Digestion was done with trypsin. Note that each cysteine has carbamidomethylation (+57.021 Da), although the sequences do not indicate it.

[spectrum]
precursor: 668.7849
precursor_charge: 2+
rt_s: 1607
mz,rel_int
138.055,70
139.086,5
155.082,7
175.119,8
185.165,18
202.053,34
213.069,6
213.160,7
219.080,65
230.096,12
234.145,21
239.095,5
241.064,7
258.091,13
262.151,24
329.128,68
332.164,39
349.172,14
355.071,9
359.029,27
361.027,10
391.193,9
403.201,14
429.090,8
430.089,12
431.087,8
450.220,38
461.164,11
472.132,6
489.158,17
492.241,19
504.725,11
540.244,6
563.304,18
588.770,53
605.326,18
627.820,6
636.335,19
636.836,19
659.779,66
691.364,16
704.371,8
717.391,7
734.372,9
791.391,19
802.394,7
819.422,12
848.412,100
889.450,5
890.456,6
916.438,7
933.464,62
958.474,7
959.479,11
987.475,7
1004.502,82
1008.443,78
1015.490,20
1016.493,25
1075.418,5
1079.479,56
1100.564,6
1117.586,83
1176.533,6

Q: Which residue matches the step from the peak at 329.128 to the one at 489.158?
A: Difference 160.030, in line with cysteine (C) with carbamidomethylation (residue mass 160.031).

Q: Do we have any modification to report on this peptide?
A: None.

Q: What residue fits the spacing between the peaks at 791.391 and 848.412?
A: Difference 57.021, in line with glycine (G) (residue mass 57.021).

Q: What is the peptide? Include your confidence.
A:
1) CPACGGELTESR (prob. 99%)

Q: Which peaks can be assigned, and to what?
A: {"175.119": "y1", "230.096": "a2", "258.091": "b2", "262.151": "y2", "329.128": "b3", "391.193": "y3", "461.164": "a4", "489.158": "b4", "492.241": "y4", "504.725": "y9++", "540.244": "y10++", "588.770": "y11++", "605.326": "y5", "659.779": "precursor-H2O++", "734.372": "y6", "791.391": "y7", "848.412": "y8", "1008.443": "y9", "1075.418": "b10", "1079.479": "y10", "1176.533": "y11"}
Another precursor seems to contribute: AM(+15.99)IANQQITDSK (2+, m/z 668.33): b2 219.080, y2 234.145, b3 332.164, y3 349.172, b4 403.201, y4 450.220, y5 563.304, y6 691.364, y7 819.422, y8 933.464, y9 1004.502, y10 1117.586